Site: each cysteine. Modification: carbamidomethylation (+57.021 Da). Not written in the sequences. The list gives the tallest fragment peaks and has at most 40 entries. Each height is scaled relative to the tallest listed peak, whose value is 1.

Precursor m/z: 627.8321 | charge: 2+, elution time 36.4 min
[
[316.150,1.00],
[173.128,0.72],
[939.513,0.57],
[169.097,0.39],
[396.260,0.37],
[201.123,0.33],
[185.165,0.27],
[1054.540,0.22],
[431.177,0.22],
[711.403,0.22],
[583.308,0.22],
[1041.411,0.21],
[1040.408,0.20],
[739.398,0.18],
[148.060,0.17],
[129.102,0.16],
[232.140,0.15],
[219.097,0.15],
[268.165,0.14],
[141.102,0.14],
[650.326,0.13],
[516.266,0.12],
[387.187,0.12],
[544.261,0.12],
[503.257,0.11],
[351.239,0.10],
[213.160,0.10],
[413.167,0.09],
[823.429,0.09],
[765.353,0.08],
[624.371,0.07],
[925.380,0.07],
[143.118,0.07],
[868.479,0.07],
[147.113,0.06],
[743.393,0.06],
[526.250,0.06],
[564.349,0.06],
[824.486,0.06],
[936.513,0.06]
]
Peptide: SLDDIKPVAPAE (high)
PTMs: none
Molecular formula: C55H91N13O20
Intensity explained: 71%
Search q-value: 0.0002
Protein: DUF5689 domain-containing protein (CTM62_01895, A0A2D3L4V1)
Residues: 278-289
Taxon: Prevotella intermedia
Termini: one end was not made by the enzyme
Residues whose order the peaks leave open: S1-L2, P7-V8
Annotation:
141.10: int. AP-CO
148.06: y1
169.10: int. AP
173.13: a2
201.12: b2
219.10: y2
268.17: int. PVA
316.15: b3
387.19: y4
396.26: int. KPVA
413.17: b4-H2O
431.18: b4
516.27: a5
526.25: b5-H2O
544.26: b5
583.31: y6
711.40: y7
824.49: y8
868.48: b8
939.51: b9
1054.54: y10

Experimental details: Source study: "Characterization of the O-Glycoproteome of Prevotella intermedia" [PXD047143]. The sample derives from Prevotella intermedia ATCC 25611 = DSM 20706. Sample conditions: strain: ATCC 25611. For digestion, trypsin was used. Spectrometer: Orbitrap Fusion Lumos.